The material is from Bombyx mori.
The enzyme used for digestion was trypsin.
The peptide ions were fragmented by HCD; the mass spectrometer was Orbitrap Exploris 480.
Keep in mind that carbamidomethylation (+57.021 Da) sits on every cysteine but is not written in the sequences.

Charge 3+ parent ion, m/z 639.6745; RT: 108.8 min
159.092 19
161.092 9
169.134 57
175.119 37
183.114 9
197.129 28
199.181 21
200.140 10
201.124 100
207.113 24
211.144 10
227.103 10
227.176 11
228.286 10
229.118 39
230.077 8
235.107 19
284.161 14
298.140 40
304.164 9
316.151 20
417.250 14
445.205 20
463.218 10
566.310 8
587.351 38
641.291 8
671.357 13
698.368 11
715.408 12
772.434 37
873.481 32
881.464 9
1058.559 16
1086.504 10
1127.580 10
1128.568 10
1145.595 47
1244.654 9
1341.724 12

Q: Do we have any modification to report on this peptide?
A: No, none to report.

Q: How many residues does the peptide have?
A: 18 residues in total.

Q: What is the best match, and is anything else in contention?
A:
#1 DLSFLPVSGQTGQGLLER: near certain

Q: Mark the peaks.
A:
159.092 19 ?
161.092 9 ?
169.134 57 int PV-CO
175.119 37 y1
183.114 9 ?
197.129 28 int PV
199.181 21 int LL-CO
200.140 10 ?
201.124 100 a2
207.113 24 int SF-CO
211.144 10 int LP
227.103 10 ?
227.176 11 int LL
228.286 10 ?
229.118 39 b2
230.077 8 ?
235.107 19 int SF
284.161 14 int PVS
298.140 40 b3-H2O
304.164 9 y2
316.151 20 b3
417.250 14 y3
445.205 20 b4-H2O
463.218 10 b4
566.310 8 ?
587.351 38 y5
641.291 8 ?
671.357 13 y13++
698.368 11 ?
715.408 12 y6
772.434 37 b7
873.481 32 y8
881.464 9 ?
1058.559 16 y10
1086.504 10 ?
1127.580 10 b11-H2O
1128.568 10 b11-NH3
1145.595 47 b11
1244.654 9 y12
1341.724 12 y13

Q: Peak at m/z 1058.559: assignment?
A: Identity of m/z 1058.559: y10 - the last 10 residues (GQTGQGLLER), charge 1+.

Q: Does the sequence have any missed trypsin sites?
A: No missed sites.